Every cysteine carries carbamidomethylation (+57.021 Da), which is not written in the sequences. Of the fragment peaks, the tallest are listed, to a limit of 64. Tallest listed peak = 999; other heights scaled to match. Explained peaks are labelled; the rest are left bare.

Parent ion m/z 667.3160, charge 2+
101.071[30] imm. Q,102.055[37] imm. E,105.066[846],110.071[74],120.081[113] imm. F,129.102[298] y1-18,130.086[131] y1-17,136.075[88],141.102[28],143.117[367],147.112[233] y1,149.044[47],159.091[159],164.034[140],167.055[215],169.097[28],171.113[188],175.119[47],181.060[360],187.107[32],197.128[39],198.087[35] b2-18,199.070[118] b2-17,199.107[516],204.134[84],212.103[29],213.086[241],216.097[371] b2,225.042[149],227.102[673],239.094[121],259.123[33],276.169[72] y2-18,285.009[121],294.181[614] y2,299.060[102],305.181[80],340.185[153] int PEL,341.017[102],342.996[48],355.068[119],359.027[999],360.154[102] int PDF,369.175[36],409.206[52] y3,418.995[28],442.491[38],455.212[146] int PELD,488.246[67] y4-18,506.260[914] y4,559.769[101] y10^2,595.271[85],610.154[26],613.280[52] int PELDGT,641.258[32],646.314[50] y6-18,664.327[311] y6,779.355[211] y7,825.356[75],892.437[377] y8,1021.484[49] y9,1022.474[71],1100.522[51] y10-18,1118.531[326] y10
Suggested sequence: SQPELDGTPDFK - confident
Modified residues: none
Molecular formula: C58H88N14O22
Mass error: -1.7 ppm
Cleavages seen: 9 of 11
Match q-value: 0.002
Source protein: Trigger factor (tig, A0AA87TGH7)
Precursor neutral mass: 1332.617 Da
Order not fixed by the main ion series: S1-Q2, G7-T8

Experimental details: Sample details: material: cell pellet. Digestion: trypsin. Tandem mass spectra were obtained on Q Exactive.